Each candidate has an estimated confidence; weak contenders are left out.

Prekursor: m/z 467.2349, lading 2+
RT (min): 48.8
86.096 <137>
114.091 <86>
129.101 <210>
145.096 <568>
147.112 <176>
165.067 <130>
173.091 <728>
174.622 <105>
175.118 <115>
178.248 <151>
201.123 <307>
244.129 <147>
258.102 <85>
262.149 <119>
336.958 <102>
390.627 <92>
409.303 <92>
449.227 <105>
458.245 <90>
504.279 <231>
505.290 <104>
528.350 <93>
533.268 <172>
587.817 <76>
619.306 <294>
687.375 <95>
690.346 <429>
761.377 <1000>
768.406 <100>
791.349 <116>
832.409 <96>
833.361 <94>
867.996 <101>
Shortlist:
1. TAAADIESR (99%)
Modified residues: none | Elemental formula: C37H64N12O16 | Mass error: -1.2 ppm | Bond coverage: 7 of 8 | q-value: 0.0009 | Observed mass: 932.455 Da | Order taken from the database: I6-E7
What each peak is: L/I immonium = 86.096; a2 = 145.096; b2 = 173.091; y1 = 175.118; b3 = 244.129; y2 = 262.149; y4 = 504.279; y5 = 619.306; y6 = 690.346; y7 = 761.377; y8 = 832.409

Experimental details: Conditions of this sample: organism: Saccharomyces cerevisiae. Protease used: trypsin. The peptide ions were fragmented by HCD.